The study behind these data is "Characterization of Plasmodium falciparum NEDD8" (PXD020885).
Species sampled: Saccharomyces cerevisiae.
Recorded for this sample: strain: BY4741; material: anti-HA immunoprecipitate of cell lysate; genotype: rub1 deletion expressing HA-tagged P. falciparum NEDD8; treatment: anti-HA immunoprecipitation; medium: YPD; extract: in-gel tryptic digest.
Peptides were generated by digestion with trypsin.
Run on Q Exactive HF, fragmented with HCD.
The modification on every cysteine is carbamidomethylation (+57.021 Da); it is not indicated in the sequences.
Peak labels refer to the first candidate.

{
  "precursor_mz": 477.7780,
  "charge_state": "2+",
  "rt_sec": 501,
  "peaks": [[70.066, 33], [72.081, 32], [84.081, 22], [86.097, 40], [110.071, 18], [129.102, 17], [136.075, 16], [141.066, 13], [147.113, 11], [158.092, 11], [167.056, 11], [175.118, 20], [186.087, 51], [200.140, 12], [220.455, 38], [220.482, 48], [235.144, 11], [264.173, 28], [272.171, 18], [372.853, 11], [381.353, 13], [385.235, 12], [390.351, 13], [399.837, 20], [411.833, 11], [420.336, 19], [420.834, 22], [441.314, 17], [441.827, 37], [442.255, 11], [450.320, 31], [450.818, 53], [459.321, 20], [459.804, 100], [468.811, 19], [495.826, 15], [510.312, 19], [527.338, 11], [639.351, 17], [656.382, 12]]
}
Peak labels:
y_1 +R: 175.118
y_2 +P: 272.171
y_4 +VR: 527.338
y_4^2: 264.173
y_5 +E: 656.382
y_6^2 +I: 385.235
y_7^2 +N: 442.255
b_2 +AN: 186.087
y_4-NH3: 510.312
y_5-NH3: 639.351
a_2: 158.092
imm P: 70.066
imm V: 72.081
imm L/I: 86.097
Best match: ANIEVRPR (0.99)
Mods: none | Monoisotopic mass: 953.5407 Da | Share of listed intensity explained: 34% | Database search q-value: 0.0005 | From protein: Trehalose-phosphatase (TPS2, P31688) | Protein positions: 730-737 | Species: Saccharomyces cerevisiae | Observed mass: 953.541 Da